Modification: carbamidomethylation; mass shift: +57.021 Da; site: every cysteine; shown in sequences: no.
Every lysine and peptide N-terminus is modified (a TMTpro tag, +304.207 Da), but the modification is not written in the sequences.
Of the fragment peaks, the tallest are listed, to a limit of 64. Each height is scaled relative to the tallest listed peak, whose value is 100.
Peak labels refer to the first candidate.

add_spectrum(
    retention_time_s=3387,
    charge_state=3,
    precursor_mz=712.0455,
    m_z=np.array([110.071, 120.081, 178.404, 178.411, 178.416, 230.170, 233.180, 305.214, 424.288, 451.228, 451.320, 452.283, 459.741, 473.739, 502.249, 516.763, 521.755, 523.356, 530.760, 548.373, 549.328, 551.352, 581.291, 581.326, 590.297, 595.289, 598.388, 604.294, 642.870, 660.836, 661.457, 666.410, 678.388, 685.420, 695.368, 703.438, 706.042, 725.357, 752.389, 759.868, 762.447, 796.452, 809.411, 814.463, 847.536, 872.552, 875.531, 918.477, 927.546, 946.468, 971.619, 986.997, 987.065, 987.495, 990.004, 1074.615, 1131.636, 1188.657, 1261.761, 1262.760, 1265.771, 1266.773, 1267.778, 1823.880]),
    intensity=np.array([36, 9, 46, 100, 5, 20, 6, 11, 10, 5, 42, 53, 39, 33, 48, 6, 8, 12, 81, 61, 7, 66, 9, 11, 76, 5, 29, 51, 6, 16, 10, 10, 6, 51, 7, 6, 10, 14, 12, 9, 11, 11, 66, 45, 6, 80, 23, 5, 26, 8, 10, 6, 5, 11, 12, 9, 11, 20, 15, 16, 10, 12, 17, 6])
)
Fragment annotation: 451.32 (y1 +K) | 598.39 (y2 +F) | 685.42 (y3 +S) | 814.46 (y4 +E) | 927.55 (y5 +L) | 1074.62 (y6 +F) | 1131.64 (y7 +G) | 1188.66 (y8 +G) | 452.28 (b1 +F) | 581.33 (b2 +E) | 695.37 (b3 +N) | 752.39 (b4 +G) | 809.41 (b5 +G) | 946.47 (b6 +H) | 473.74 (b6(2+)) | 502.25 (b7(2+) +G) | 530.76 (b8(2+) +G) | 604.29 (b9(2+) +F) | 660.84 (b10(2+) +L) | 725.36 (b11(2+) +E) | 796.45 (y4-H2O) | 521.76 (b8-H2O(2+)) | 595.29 (b9-H2O(2+)) | 759.87 (b12-H2O(2+)) | 424.29 (a1) | 918.48 (a6) | 706.04 (p-H2O(3+)) | 110.07 (Imm-H) | 120.08 (Imm-F) | 305.21 (whole tag)
Possible peptides:
* FENGGHGGFLESFK: 0.99
Modified residues: only the fixed ones
Elemental formula: C86[13C]14H146N20[15N]4O27
Theoretical neutral mass: 2133.1140 Da
Error: +0.3 ppm
Source protein: Rap1 GTPase-activating protein 2 (RAP1GAP2, Q684P5)
Protein positions: 485-498
Species: Homo sapiens
Precursor neutral mass: 2133.115 Da

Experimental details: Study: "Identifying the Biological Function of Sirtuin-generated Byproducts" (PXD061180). Species: Homo sapiens. Sample details: strain: HCT116; material: cell lysate; extract: soluble fraction after 48-58 °C heat gradient; multiplexed treatments: water control, O-acetyl-ADP-ribose, ADP-ribose, nicotinamide, NAD, AMP (1 mM each). The peptides come from proteins digested with trypsin. MS/MS on Orbitrap Fusion Lumos, fragmentation by HCD.